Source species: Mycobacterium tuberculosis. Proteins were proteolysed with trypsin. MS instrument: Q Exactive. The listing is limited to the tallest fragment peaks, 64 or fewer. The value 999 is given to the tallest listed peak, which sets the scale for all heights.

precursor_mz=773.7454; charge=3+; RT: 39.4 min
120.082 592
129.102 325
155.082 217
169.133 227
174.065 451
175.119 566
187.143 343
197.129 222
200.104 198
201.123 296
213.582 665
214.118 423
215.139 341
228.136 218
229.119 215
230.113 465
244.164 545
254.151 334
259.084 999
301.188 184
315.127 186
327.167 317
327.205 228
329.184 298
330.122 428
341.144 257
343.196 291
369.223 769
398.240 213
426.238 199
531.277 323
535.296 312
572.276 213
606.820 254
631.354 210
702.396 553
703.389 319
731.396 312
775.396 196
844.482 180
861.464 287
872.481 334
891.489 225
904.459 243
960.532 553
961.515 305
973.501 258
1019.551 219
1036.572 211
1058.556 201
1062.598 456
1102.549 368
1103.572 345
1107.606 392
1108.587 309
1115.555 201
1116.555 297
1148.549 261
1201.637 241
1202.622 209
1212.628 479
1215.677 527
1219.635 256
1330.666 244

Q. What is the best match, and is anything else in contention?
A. VVQAHPSAAVFPGGEGLAQVQTR (near certain, 99%)

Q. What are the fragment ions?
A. immonium F at 120.082, y1 at 175.119, int. SAA at 230.113, int. PSAA at 327.167, b3 at 327.205, int. VQT at 329.184, int. PGGE at 341.144, b4 at 398.240, int. PSAAV at 426.238, b5 at 535.296, y12^2+ at 606.820, y5 at 631.354, y6 at 702.396, b9 at 861.464, y8 at 872.481, b10 at 960.532, y19^2+ at 961.515, y10 at 1058.556, b11 at 1107.606, y12 at 1212.628
Apparently also in the isolation window: ITGAVEEISISAEPK, charge 2, m/z 772.41; its peaks: b2 at 215.139, y2 at 244.164, b4 at 343.196, y5 at 531.277, y7 at 731.396, y8 at 844.482, y11 at 1201.637